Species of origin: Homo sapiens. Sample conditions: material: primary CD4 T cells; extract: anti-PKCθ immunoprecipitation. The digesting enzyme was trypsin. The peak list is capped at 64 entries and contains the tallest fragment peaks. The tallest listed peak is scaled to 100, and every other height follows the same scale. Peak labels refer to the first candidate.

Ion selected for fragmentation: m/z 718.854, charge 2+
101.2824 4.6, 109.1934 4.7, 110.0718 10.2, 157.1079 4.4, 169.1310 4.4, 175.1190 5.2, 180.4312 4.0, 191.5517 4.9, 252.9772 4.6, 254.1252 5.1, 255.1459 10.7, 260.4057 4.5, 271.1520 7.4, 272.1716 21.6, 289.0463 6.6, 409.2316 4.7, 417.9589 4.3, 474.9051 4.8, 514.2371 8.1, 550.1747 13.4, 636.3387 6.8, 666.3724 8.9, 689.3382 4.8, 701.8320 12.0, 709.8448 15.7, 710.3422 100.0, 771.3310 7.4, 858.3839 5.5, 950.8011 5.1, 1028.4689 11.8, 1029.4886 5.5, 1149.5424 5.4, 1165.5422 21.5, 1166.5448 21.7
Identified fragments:
* 175.1190 = y_1
* 272.1716 = y_2
* 409.2316 = y_3
* 666.3724 = y_6
* 1166.5448 = y_10
* 271.1520 = b_2
* 514.2371 = b_4
* 771.3310 = b_6
* 858.3839 = b_7
* 1028.4689 = b_9
* 1165.5422 = b_10
* 157.1079 = y_1-H2O
* 255.1459 = y_2-NH3
* 1149.5424 = y_10-NH3
* 254.1252 = b_2-NH3
* 709.8448 = parent-H2O^2
* 710.3422 = parent-NH3^2
* 110.0718 = imm(H)
Best candidate: NRNEQESAVHPR
Certainty: 99%
Other possibilities: none found
Mods: none
Molecular formula: C57H93N23O21
Monoisotopic mass: 1435.6916 Da
Intensity explained: 74%
Source protein: Drebrin-like protein (DBNL, Q9UJU6)
Protein positions: 247-258
Protein's organism: Homo sapiens
Observed mass: 1435.693 Da
Residues the ladder does not order: N1-R2, N3-E4, Q5-E6, A8-V9